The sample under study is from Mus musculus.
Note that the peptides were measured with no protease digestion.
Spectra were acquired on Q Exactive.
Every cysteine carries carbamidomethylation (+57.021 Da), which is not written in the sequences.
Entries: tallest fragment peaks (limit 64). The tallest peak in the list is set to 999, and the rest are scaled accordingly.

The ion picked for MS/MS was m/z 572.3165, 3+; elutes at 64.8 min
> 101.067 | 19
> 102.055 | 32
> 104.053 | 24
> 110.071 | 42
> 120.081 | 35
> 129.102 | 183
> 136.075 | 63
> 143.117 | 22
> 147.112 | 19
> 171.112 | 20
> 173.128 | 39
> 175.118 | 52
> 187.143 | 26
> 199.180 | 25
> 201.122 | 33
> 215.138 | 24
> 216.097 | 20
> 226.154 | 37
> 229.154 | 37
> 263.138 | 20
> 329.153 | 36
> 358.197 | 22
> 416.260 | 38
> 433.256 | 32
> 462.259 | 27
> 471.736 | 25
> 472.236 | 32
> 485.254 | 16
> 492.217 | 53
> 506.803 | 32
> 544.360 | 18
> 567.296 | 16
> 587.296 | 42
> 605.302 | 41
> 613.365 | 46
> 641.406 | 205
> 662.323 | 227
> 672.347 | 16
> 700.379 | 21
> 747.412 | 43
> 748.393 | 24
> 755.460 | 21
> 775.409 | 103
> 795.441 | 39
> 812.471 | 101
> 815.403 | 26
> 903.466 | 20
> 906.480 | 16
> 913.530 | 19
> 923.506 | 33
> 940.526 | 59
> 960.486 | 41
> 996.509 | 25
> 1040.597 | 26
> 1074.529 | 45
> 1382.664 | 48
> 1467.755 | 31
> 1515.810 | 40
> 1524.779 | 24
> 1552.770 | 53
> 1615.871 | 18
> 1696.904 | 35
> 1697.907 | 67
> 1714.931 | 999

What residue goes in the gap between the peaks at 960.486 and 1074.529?
The observed gap, 114.043, agrees with the residue mass of asparagine (N), 114.043.

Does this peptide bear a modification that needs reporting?
No reportable modification.

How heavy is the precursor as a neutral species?
First m/z − 1.00728, then × 3: 1713.928 Da.

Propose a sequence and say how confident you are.
RGDYIGLQGNPKLQR (99%)

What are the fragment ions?
y1 +R at 175.118 | y3 +LQ at 416.260 | y4 +K at 544.360 | y5 +P at 641.406 | y7 +GN at 812.471 | y8 +Q at 940.526 | b3 +RGD at 329.153 | b4 +Y at 492.217 | b5 +I at 605.302 | b6 +G at 662.323 | b7 +L at 775.409 | b8 +Q at 903.466 | b9 +G at 960.486 | b10 +N at 1074.529 | y7-NH3 at 795.441 | y8-NH3 at 923.506 | y8-NH3²⁺ at 462.259 | b5-H2O at 587.296 | b9-NH3²⁺ at 472.236 | a7 at 747.412 | prec at 1714.931 | Imm-Y at 136.075

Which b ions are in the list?
b3, b4, b5, b6, b7, b8, b9 and b10.

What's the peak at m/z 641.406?
m/z: 641.406 | Ion: y5 | Description: the last 5 residues (PKLQR), charge 1+